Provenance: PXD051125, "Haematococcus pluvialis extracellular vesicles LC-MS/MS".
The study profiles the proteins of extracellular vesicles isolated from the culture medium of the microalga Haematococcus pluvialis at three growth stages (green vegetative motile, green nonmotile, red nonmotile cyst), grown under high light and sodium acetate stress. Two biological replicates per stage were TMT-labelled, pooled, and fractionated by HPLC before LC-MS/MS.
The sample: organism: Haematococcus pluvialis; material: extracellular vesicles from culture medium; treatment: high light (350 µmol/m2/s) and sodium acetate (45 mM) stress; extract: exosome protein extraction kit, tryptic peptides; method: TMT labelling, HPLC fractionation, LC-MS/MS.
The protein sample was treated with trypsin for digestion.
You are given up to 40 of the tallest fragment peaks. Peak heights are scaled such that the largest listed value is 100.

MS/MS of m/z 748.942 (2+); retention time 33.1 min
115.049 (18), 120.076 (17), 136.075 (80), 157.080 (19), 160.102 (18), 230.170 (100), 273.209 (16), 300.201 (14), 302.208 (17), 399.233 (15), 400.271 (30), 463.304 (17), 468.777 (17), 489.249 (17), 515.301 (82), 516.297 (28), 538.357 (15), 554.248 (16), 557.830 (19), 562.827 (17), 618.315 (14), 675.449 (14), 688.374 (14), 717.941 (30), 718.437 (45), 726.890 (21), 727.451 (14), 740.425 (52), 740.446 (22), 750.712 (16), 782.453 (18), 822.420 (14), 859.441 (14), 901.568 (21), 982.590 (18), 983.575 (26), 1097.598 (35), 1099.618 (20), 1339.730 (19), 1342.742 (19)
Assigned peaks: 136.08 is Y immonium | 230.17 is whole tag | 273.21 is a1 | 400.27 is b2 | 463.30 is y2 | 515.30 is b3 | 675.45 is y4 | 740.43 is parent-NH3++ | 822.42 is b6 | 982.59 is y7 | 1097.60 is y8
Assignment: (tmt)-AVDGSYVLSK(tmt)
Assignment confidence: 90%
Next best: -
Explained intensity: 45%; Backbone bonds with an ion: 4 of 9; Protein: Guanosine nucleotide diphosphate dissociation inhibitor (HaLaN_10276, A0A699Z4P5)